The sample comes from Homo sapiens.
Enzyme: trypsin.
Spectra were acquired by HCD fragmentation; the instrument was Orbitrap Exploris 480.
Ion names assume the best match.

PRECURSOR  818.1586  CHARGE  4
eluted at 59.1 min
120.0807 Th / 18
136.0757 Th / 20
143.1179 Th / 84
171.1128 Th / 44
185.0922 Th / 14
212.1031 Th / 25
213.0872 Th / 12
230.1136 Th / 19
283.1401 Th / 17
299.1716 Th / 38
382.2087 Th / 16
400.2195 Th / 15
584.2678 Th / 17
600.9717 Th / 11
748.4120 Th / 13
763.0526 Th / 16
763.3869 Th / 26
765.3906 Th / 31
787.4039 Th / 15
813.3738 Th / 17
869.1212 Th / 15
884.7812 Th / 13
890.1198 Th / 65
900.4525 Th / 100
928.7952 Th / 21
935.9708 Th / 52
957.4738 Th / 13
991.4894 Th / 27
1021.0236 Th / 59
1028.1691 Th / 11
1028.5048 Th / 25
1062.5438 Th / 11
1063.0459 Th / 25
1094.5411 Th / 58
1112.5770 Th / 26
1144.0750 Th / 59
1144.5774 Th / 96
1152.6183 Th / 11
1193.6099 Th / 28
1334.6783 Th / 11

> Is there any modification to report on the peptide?
Yes, as follows: oxidation on M12.

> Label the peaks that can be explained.
immonium F = 120.0807 | immonium Y = 136.0757 | a_2 = 143.1179 | b_2 = 171.1128 | int DP-CO = 185.0922 | int PN = 212.1031 | int DP = 213.0872 | int QT = 230.1136 | int PNA = 283.1401 | b_3 = 299.1716 | b_4-H2O = 382.2087 | b_4 = 400.2195 | b_6-H2O = 584.2678 | y_6 = 748.4120 | y_19+++ = 763.0526 | y_19+++ 13C = 763.3869 | y_12++ = 787.4039 | b_8 = 813.3738 | y_23+++ = 890.1198 | y_14++ = 900.4525 | y_15++ = 935.9708 | y_25+++ = 957.4738 | y_17++ = 1021.0236 | y_18-CH4SO++ = 1062.5438 | y_18-CH4SO++ 13C = 1063.0459 | y_18++ = 1094.5411 | y_19++ = 1144.0750 | y_19++ 13C = 1144.5774 | y_9 = 1152.6183 | y_20++ = 1193.6099 | y_23++ = 1334.6783

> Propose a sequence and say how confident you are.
{"GIQTSDPNAVVM(+15.99)GLAPEHFHYQILNQAFR": 0.99}

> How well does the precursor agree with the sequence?
Theoretical m/z 818.1595; mass error -1.1 ppm.

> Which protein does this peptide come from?
Haloacid dehalogenase-like hydrolase domain-containing protein 2 (HDHD2, Q9H0R4), residues 104 to 132.

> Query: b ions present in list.
b2, b3, b4 and b8.

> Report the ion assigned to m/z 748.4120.
What appears at m/z 748.4120 is y_6, namely the last 6 residues (LNQAFR), charge 1+.